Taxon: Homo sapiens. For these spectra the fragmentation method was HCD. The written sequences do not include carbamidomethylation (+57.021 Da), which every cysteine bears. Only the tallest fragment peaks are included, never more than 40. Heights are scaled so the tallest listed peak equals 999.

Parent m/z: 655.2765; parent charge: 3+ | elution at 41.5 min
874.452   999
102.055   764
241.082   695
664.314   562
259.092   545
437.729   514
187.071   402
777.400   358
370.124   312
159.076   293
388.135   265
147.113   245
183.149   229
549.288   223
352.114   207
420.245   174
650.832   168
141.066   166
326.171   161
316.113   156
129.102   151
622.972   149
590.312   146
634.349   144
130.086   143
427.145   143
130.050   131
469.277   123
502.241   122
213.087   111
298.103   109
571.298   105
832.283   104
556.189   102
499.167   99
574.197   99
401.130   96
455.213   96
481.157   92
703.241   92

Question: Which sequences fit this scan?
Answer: GEEEEEEEEPLDESSVK, near certain

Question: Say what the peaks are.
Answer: 102.055 -> imm E, 129.102 -> y(1)-H2O+, 130.086 -> y(1)-NH3+, 147.113 -> y(1)+, 159.076 -> a(2)+, 187.071 -> b(2)+, 241.082 -> internal EE-H2O, 259.092 -> internal EE, 298.103 -> b(3)-H2O+, 316.113 -> b(3)+, 326.171 -> internal PLD, 370.124 -> internal EEE-H2O, 388.135 -> internal EEE, 420.245 -> y(4)+, 427.145 -> b(4)-H2O+, 437.729 -> y(8)++, 455.213 -> internal EPLD, 549.288 -> y(5)+, 556.189 -> b(5)-H2O+, 574.197 -> b(5)+, 664.314 -> y(6)+, 703.241 -> b(6)+, 777.400 -> y(7)+, 832.283 -> b(7)+, 874.452 -> y(8)+

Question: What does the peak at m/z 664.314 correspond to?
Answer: Identity of m/z 664.314: y(6)+ - the last 6 residues (DESSVK), charge 1+.

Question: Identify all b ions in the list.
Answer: b2, b3, b5, b6 and b7.

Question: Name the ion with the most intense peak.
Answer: The ion y(8)+ accounts for m/z 874.452: the last 8 residues (PLDESSVK), charge 1+.

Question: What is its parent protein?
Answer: Beta-catenin-like protein 1 (CTNNBL1, Q8WYA6), residues 67 to 83.